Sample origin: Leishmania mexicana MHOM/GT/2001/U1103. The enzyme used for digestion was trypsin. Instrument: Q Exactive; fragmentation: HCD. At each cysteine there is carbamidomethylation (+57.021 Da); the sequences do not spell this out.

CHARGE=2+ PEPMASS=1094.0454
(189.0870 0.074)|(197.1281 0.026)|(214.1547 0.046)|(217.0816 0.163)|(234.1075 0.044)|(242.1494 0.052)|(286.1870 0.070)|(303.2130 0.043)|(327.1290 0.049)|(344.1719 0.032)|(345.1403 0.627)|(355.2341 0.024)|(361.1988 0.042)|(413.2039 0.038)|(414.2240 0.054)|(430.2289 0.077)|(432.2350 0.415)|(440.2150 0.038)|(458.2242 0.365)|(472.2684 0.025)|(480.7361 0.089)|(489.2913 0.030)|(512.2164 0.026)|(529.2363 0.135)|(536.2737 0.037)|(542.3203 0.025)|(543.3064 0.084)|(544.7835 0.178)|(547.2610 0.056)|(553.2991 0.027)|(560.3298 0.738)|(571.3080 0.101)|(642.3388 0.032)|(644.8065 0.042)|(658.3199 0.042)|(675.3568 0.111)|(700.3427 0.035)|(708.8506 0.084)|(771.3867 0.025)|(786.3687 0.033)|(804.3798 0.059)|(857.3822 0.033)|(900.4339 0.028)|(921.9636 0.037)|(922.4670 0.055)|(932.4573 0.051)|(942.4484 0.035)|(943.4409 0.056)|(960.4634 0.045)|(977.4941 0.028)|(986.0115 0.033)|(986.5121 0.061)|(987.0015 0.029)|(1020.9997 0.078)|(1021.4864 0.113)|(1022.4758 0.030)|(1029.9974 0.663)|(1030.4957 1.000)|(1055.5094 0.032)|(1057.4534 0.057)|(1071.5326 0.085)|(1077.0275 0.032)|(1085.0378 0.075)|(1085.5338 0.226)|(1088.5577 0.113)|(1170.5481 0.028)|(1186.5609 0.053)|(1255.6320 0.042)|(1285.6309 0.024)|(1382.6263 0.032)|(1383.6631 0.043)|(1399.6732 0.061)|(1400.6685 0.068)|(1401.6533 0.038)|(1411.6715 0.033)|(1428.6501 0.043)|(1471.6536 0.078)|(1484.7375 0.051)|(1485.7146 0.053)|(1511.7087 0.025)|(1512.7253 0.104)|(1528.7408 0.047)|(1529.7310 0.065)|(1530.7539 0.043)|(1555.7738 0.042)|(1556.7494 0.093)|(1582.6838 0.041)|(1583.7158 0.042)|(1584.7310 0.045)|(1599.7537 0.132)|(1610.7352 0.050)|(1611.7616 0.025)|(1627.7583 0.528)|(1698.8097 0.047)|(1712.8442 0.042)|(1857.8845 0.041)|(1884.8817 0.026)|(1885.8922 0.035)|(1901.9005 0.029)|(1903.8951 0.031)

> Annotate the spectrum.
y(2) +RK at 303.21, y(3) +W at 489.29, y(4) +A at 560.33, y(5) +D at 675.36, y(7) +QE at 932.46, y(8) +R at 1088.56, y(11)(2+) +NVD at 708.85, y(16)(2+) at 986.01, b(2) +SE at 217.08, b(3) +Q at 345.14, b(4) +L at 458.22, b(5) +I at 571.31, b(6) +A at 642.34, b(7) +E at 771.39, b(11) at 1255.63, b(13) +QE at 1512.73, b(14) +D at 1627.76, b(15) +A at 1698.81, b(16) +W at 1884.88, b(17)(2+) +R at 1021.00, y(2)-NH3 at 286.19, y(3)-NH3 at 472.27, y(4)-H2O at 542.32, y(4)-NH3 at 543.31, y(8)-NH3 at 1071.53, y(9)-NH3 at 1186.56, y(10)-NH3 at 1285.63, y(11)-NH3 at 1399.67, y(11)-NH3(2+) at 700.34, y(13)-NH3 at 1599.75, y(14)-NH3 at 1712.84, y(16)-NH3(2+) at 977.49, b(3)-H2O at 327.13, b(4)-H2O at 440.22, b(5)-H2O at 553.30, b(14)-NH3 at 1610.74, a(2) at 189.09, a(4) at 430.23, a(13) at 1484.74, precursor-H2O(2+) at 1085.04, precursor-NH3(2+) at 1085.53, int(QL-CO) at 214.15, int(QL) at 242.15, int(QLI) at 355.23, int(AWR) at 414.22, int(DRQE) at 529.24, y(16)(2+) 13C at 986.51, y(11)-NH3 13C at 1400.67, b(16) 13C at 1885.89

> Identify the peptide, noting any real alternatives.
#1 SEQLIAENVDRQEDAWRK	very strong, 99%

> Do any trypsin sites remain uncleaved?
n = 2; after R11 and R17.

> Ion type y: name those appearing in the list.
y2, y3, y4, y5, y7, y8, y11 and y16.

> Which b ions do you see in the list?
b2, b3, b4, b5, b6, b7, b11, b13, b14, b15, b16 and b17.

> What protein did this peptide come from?
Paraflagellar rod protein 2C (LMXM_16_1430, E9AQV6), residues 394 to 411.